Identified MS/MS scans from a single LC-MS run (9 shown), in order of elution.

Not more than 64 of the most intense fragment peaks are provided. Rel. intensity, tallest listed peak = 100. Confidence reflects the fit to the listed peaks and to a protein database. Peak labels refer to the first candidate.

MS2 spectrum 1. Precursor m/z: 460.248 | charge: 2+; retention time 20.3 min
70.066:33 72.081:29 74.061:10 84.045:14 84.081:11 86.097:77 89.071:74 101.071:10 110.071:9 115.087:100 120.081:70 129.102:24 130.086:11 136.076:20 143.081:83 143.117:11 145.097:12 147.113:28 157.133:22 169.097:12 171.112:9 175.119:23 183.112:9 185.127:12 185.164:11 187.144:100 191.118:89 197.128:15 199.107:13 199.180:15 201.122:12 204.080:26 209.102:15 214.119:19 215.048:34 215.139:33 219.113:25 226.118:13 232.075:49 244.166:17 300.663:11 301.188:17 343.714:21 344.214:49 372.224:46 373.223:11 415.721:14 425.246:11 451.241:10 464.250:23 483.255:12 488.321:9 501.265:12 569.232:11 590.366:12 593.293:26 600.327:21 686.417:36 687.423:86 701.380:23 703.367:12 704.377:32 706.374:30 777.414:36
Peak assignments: 70.066 [imm. P] | 84.045 [imm. E-18] | 84.081 [imm. K-17] | 86.097 [imm. L/I] | 115.087 [a2] | 129.102 [y1-18] | 130.086 [y1-17] | 136.076 [imm. Y] | 143.081 [b2] | 147.113 [y1] | 214.119 [b3] | 244.166 [y2] | 301.188 [y3] | 415.721 [y8-18^2] | 451.241 [precursor-18^2] | 464.250 [y4] | 593.293 [y5] | 706.374 [y6] | 777.414 [y7]
Peptide matches: {"AAALEYGPK": 0.99}
Intensity explained: 33%; Protein match: Ketoreductase domain-containing protein (PSYICH_LOCUS8297, A0A9P0CQE6)

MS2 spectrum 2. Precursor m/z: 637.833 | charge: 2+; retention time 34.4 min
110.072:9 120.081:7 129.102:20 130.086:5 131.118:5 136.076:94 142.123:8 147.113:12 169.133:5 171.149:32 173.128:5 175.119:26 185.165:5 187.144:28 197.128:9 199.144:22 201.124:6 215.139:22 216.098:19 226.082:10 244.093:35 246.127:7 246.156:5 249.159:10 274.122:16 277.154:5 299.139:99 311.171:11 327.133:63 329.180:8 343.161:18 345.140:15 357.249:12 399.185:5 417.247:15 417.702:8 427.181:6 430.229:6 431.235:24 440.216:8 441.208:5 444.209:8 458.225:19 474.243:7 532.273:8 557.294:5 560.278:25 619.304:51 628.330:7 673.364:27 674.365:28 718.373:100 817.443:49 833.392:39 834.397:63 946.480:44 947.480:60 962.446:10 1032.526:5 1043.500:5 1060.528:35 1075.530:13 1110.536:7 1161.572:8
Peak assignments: 175.119 [y1] | 187.144 [a2] | 197.128 [b2-18] | 215.139 [b2] | 311.171 [b3-18] | 329.180 [b3] | 343.161 [int NEV] | 345.140 [int TNE] | 417.247 [y3] | 430.229 [a4] | 440.216 [b4-18] | 444.209 [int TNEV] | 458.225 [b4] | 532.273 [y4] | 557.294 [b5] | 619.304 [y5] | 718.373 [y6] | 817.443 [y7] | 946.480 [y8] | 1043.500 [y9-17] | 1060.528 [y9] | 1161.572 [y10]
Peptide matches: {"LTNEVVSDLER": 0.99}
Intensity explained: 37%; Protein match: Glutaminyl-peptide cyclotransferase (PSYICH_LOCUS7866, A0A9P0GEV3)
Further peaks fit a co-eluting peptide: YYIC(+57.02)LEGQAR (2+, m/z 636.81): 246.156 [y2] | 327.133 [b2] | 431.235 [y4] | 560.278 [y5] | 673.364 [y6] | 833.392 [y7]

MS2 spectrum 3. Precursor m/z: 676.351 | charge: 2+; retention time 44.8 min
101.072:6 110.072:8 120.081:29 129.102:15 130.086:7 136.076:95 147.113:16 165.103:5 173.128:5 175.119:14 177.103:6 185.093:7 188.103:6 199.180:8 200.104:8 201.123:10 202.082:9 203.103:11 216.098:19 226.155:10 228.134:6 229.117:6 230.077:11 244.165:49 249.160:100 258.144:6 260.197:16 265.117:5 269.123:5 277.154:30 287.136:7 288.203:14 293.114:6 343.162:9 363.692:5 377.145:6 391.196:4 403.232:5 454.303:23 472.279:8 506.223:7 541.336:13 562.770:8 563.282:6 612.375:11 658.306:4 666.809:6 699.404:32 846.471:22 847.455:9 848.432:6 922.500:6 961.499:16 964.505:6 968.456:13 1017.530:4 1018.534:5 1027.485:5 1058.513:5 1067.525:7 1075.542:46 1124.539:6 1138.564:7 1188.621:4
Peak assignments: 120.081 [imm. F] | 129.102 [y1-18] | 130.086 [y1-17] | 136.076 [imm. Y] | 147.113 [y1] | 185.093 [int SP] | 202.082 [int ND-28] | 226.155 [y2-18] | 228.134 [int LN] | 230.077 [int ND] | 244.165 [y2] | 249.160 [a2] | 277.154 [b2] | 343.162 [int LND] | 377.145 [int NDF] | 391.196 [b3] | 454.303 [y4] | 506.223 [b4] | 541.336 [y5] | 612.375 [y6] | 699.404 [y7] | 846.471 [y8] | 961.499 [y9] | 1058.513 [y10-17] | 1075.542 [y10] | 1188.621 [y11]
Peptide matches: {"YLNDFSASPLPK": 0.99}
Intensity explained: 67%; Protein match: Peptidase M16C associated domain-containing protein (PSYICH_LOCUS8755, A0A9P0CYU9)
Further peaks fit a co-eluting peptide: NTAVSEIEDTFK (2+, m/z 677.33): 216.098 [b2] | 287.136 [b3] | 968.456 [y8] | 1067.525 [y9] | 1138.564 [y10]

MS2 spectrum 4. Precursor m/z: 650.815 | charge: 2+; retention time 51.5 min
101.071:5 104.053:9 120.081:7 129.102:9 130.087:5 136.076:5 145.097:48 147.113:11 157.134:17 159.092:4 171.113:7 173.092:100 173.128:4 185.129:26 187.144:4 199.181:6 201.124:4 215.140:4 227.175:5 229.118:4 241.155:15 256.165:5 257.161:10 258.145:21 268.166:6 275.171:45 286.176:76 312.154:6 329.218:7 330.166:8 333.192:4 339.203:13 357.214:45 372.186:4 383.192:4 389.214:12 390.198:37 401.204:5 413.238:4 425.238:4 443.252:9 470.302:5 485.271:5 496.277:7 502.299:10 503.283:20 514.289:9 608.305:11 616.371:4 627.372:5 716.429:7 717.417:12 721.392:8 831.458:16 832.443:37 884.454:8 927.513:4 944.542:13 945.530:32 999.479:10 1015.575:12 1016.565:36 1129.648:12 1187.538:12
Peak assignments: 104.053 [imm. M] | 129.102 [y1-18] | 130.087 [y1-17] | 136.076 [imm. Y] | 147.113 [y1] | 159.092 [imm. W] | 171.113 [b2] | 333.192 [y2] | 608.305 [y5] | 721.392 [y6] | 884.454 [y7] | 999.479 [y8] | 1187.538 [y10]
Peptide matches: {"IGMDYISSTWK": 0.90}
Intensity explained: 11%; Protein match: Lysosomal Pro-X carboxypeptidase (PSYICH_LOCUS10854, A0A9P0GI31)

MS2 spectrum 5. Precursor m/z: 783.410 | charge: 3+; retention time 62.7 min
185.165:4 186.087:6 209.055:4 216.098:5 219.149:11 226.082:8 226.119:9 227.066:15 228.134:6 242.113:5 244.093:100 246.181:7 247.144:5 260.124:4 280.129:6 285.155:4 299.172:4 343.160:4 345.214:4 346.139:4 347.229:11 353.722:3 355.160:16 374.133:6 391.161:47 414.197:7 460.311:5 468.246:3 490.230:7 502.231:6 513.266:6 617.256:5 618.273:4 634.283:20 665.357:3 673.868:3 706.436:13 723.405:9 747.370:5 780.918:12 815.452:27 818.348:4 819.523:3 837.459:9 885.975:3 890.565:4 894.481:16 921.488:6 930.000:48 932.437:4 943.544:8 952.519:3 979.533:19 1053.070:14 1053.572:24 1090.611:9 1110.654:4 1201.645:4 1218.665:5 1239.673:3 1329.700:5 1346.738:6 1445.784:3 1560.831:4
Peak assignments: 186.087 [int AN] | 216.098 [a2] | 219.149 [int FV-28] | 226.082 [b2-18] | 227.066 [b2-17] | 228.134 [int NL] | 244.093 [b2] | 246.181 [y2] | 247.144 [int FV] | 285.155 [int VAN] | 299.172 [int ANL] | 343.160 [int NLD] | 347.229 [y3] | 374.133 [b3-17] | 391.161 [b3] | 414.197 [int ANLD] | 460.311 [y4] | 490.230 [b4] | 665.357 [y11-17^2] | 673.868 [y11^2] | 723.405 [y12^2] | 780.918 [y13^2] | 815.452 [y7] | 837.459 [y14^2] | 885.975 [y15-17^2] | 894.481 [y15^2] | 921.488 [y16-17^2] | 930.000 [y16^2] | 943.544 [y8] | 979.533 [y17^2] | 1053.070 [y18^2] | 1053.572 [y18^2+i] | 1090.611 [y9] | 1201.645 [y10-17] | 1218.665 [y10] | 1329.700 [y11-17] | 1346.738 [y11] | 1560.831 [y13]
Peptide matches: {"DQFVANLDVQQFKPEEITVK": 0.99}
Intensity explained: 77%; Protein match: SHSP domain-containing protein (PSYICH_LOCUS12577, A0A9P0D5B1)

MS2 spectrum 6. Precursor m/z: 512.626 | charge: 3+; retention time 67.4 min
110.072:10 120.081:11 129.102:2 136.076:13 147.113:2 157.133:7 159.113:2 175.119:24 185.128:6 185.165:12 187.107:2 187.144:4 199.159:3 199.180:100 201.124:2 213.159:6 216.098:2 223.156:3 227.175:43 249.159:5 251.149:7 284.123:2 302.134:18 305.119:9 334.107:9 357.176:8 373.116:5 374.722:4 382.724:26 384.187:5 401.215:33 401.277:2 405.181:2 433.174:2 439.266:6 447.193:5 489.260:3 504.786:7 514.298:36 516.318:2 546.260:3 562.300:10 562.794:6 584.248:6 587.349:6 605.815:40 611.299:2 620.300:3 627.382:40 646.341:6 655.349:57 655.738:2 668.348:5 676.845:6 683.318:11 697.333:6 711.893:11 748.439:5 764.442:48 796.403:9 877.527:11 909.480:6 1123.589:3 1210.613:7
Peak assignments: 110.072 [imm. H] | 159.113 [int VS-28] | 175.119 [y1] | 185.165 [int LV-28] | 187.107 [int VS] | 199.180 [a2] | 213.159 [int LV] | 223.156 [int LH-28] | 227.175 [b2] | 251.149 [int LH] | 284.123 [int VSD-18] | 302.134 [int VSD] | 334.107 [int SDM] | 382.724 [y6^2] | 384.187 [y3-17] | 401.215 [y3] | 433.174 [int VSDM] | 439.266 [y7^2] | 447.193 [int SDML] | 504.786 [y8^2] | 514.298 [y4] | 562.300 [y9^2] | 605.815 [y10^2] | 627.382 [y5] | 646.341 [y11-18^2] | 655.349 [y11^2] | 711.893 [y12^2] | 764.442 [y6] | 877.527 [y7] | 909.480 [b8] | 1123.589 [y9] | 1210.613 [y10]
Peptide matches: {"LLVSDMLHILPER": 0.99}
Intensity explained: 79%; Protein match: Ribosomal protein S6 kinase (PSYICH_LOCUS3779, A0A9P0G7B5)

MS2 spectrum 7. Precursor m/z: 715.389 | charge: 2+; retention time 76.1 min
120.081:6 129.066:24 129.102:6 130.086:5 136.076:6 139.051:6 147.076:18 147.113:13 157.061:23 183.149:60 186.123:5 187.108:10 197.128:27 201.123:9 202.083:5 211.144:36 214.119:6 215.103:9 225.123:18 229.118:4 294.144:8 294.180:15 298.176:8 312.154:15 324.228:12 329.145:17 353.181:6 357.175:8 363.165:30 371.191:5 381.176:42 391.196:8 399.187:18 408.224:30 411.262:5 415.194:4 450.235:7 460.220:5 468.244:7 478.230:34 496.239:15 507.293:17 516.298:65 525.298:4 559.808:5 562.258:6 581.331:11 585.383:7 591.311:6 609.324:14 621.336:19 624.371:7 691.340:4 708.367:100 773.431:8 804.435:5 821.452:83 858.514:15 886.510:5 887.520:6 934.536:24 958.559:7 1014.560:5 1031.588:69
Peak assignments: 120.081 [imm. F] | 129.102 [y1-18] | 130.086 [y1-17] | 147.113 [y1] | 183.149 [int PL-28] | 186.123 [int NV-28] | 197.128 [a2] | 201.123 [int IS] | 202.083 [int SN] | 211.144 [int PL] | 214.119 [int NV] | 225.123 [b2] | 294.144 [b3-18] | 294.180 [y2] | 298.176 [int SPL] | 312.154 [b3] | 324.228 [int PLL] | 371.191 [a4] | 381.176 [b4-18] | 391.196 [y3-17] | 399.187 [b4] | 408.224 [y3] | 411.262 [int SPLL] | 415.194 [int SNVN] | 468.244 [a5] | 478.230 [b5-18] | 496.239 [b5] | 507.293 [y4] | 516.298 [y9^2] | 559.808 [y10^2] | 581.331 [a6] | 591.311 [b6-18] | 609.324 [b6] | 621.336 [y5] | 624.371 [int PLLSNV] | 691.340 [y6-17] | 708.367 [y6] | 821.452 [y7] | 934.536 [y8] | 1014.560 [y9-17] | 1031.588 [y9]
Peptide matches: {"(-17.03)-QISSPLLSNVNFK": 0.99}
Intensity explained: 78%

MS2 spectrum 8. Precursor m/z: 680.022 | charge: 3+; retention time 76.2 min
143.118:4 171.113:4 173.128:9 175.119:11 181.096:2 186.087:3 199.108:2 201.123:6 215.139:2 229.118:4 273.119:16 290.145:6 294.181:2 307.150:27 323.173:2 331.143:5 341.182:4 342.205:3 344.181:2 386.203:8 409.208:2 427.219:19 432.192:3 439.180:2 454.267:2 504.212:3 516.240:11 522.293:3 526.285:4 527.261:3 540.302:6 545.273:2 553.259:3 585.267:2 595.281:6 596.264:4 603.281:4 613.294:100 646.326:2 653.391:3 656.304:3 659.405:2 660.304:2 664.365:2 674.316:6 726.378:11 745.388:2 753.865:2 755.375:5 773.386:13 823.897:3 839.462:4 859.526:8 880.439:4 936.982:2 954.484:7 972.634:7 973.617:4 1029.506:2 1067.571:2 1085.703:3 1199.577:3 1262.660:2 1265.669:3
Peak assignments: 143.118 [a2] | 171.113 [b2] | 175.119 [y1] | 181.096 [int PT-18] | 199.108 [int PT] | 201.123 [int EV-28] | 215.139 [int TL] | 229.118 [int EV] | 273.119 [y2-17] | 290.145 [y2] | 307.150 [y5^2] | 331.143 [b3] | 342.205 [int LEV] | 344.181 [int TLE] | 427.219 [int EVPT] | 432.192 [b4] | 439.180 [int PPED] | 504.212 [int C(+57.02)TLE] | 516.240 [y4] | 527.261 [b5-18] | 540.302 [int PTIDL] | 545.273 [b5] | 595.281 [y5-18] | 596.264 [y5-17] | 613.294 [y5] | 646.326 [a6] | 653.391 [int PTIDLI] | 656.304 [b6-18] | 674.316 [b6] | 726.378 [y6] | 745.388 [a7] | 755.375 [b7-18] | 773.386 [b7] | 839.462 [y7] | 954.484 [y8] | 1067.571 [y9] | 1265.669 [y11]
Peptide matches: {"GIC(+57.02)TLEVPTIDLIPPEDR": 0.99}
Intensity explained: 77%; Protein match: EGF-like domain-containing protein (PSYICH_LOCUS12196, A0A9P0CZZ8)

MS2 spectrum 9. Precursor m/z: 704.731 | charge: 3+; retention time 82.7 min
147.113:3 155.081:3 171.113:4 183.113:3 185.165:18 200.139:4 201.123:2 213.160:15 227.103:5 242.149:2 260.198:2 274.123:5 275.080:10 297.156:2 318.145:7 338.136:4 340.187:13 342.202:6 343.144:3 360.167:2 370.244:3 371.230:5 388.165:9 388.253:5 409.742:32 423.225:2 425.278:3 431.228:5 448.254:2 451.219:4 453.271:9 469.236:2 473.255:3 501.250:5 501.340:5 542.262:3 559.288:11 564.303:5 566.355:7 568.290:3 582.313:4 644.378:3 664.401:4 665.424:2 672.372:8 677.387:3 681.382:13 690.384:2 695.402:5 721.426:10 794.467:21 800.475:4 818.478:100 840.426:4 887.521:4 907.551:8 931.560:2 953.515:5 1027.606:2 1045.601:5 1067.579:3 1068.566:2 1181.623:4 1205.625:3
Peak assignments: 147.113 [y1] | 155.081 [int PG] | 185.165 [a2] | 213.160 [b2] | 227.103 [int EP] | 242.149 [int LQ] | 260.198 [y2] | 274.123 [int LC(+57.02)] | 275.080 [int C(+57.02)N] | 318.145 [int PGY] | 340.187 [int PEL] | 342.202 [b3] | 370.244 [y3-18] | 371.230 [y3-17] | 388.165 [int LC(+57.02)N] | 388.253 [y3] | 409.742 [y7^2] | 431.228 [int IPGY] | 453.271 [int PELI] | 501.250 [int ILC(+57.02)N] | 501.340 [y4] | 559.288 [int PGYLQ] | 566.355 [int PELIL] | 664.401 [y5] | 672.372 [int PGYLQL] | 681.382 [b6] | 721.426 [y6] | 794.467 [b7] | 818.478 [y7] | 907.551 [b8] | 931.560 [y8] | 1045.601 [y9] | 1067.579 [b9] | 1181.623 [b10] | 1205.625 [y10]
Peptide matches: {"LVEPELILC(+57.02)NIPGYLQLK": 0.99}
Intensity explained: 81%; Protein match: Cyclic GMP-AMP synthase-like (PSYICH_LOCUS8690, A0A9P0CUJ5)

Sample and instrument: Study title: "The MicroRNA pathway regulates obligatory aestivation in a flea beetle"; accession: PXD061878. The specimen is from Psylliodes chrysocephalus. The sample: material: whole body, adult females (pool of 4). Digestion enzyme: trypsin. MS2 spectra: HCD, acquired on Q Exactive.